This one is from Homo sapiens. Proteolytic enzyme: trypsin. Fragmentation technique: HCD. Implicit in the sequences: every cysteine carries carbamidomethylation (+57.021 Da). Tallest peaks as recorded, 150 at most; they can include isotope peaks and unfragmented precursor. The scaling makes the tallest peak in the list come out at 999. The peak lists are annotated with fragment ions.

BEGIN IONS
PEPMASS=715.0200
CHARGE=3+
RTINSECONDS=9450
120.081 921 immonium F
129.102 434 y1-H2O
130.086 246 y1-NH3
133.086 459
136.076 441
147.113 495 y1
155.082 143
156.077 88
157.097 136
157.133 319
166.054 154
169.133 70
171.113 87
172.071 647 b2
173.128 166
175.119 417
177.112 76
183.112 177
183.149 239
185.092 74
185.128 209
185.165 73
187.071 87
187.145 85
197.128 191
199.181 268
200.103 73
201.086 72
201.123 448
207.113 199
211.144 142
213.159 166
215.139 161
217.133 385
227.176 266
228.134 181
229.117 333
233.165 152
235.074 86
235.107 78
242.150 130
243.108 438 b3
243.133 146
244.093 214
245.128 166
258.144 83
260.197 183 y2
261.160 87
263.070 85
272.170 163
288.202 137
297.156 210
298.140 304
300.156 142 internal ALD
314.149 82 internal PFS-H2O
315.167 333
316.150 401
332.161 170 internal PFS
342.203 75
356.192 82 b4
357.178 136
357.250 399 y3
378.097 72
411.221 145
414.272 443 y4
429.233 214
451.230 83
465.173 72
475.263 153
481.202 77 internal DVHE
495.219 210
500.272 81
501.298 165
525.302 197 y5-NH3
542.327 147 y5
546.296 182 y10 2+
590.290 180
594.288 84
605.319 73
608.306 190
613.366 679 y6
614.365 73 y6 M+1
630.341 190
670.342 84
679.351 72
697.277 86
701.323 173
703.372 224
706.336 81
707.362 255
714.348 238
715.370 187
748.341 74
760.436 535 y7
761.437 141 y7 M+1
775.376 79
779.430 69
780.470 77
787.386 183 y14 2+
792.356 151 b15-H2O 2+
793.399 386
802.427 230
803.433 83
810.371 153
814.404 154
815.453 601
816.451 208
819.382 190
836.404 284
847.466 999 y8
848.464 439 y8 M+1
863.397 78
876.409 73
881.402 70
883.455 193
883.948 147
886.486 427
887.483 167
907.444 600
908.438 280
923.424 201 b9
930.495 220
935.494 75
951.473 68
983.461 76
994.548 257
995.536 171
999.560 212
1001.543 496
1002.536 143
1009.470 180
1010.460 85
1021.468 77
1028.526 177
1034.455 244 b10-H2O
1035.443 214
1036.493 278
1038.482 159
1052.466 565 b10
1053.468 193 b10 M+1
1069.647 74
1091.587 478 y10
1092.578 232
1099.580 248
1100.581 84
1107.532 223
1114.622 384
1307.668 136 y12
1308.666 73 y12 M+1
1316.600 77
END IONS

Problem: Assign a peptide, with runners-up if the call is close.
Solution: (+43.01)-GAALDVHESEPFSFAQGPLK - confident, 99%

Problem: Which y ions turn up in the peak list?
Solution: y1, y2, y3, y4, y5, y6, y7, y8, y10, y12 and y14.

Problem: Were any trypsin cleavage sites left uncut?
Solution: There are none.